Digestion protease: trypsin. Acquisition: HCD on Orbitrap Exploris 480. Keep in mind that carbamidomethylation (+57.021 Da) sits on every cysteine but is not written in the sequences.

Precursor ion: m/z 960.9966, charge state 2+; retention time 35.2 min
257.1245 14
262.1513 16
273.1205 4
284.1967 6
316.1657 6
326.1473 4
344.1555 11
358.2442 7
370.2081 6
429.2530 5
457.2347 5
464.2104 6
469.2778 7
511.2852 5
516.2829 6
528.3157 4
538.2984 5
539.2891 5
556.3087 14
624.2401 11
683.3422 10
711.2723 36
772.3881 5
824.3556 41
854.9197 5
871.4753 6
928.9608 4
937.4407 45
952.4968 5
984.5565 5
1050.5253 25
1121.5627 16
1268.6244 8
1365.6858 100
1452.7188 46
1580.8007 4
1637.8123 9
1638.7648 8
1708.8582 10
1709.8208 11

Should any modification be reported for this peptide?
No modification to report.

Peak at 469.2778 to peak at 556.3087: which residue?
Gap of 87.0309 observed, consistent with residue mass 87.0320 for serine (S).

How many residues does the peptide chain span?
Peptide length = 18 residues.

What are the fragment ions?
y2 +SR at 262.15 | y4 +SD at 464.21 | y5 +C at 624.24 | y6 +S at 711.27 | y7 +L at 824.36 | y8 +I at 937.44 | y9 +I at 1050.53 | y10 +A at 1121.56 | y11 +F at 1268.62 | y12 +P at 1365.69 | y12 2+ at 683.34 | y13 +S at 1452.72 | y16 2+ +AGQ at 854.92 | b3 +LVA at 284.20 | b5 +GQ at 469.28 | b6 +S at 556.31 | b9 +PFA at 871.48 | b10 +I at 984.56 | b6-H2O at 538.30 | a6 at 528.32 | AGQ internal at 257.12 | GQS internal at 273.12 | PFA internal at 316.17 | AGQS internal at 344.16 | PFAI internal at 429.25

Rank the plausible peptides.
- LVAGQSPFAIILSCSDSR - 99%

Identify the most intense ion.
The annotation at m/z 1365.6858 is y12, which stands for the last 12 residues (PFAIILSCSDSR), charge 1+.

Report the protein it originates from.
Carbonic anhydrase (BHS09_03105, A0AAE6KQD2), residues 44 to 61 (not unique: other genes encoding it, 1).

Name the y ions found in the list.
y2, y4, y5, y6, y7, y8, y9, y10, y11, y12, y13 and y16.

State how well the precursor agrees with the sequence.
The error is +0.6 ppm relative to the theoretical m/z of 960.9960.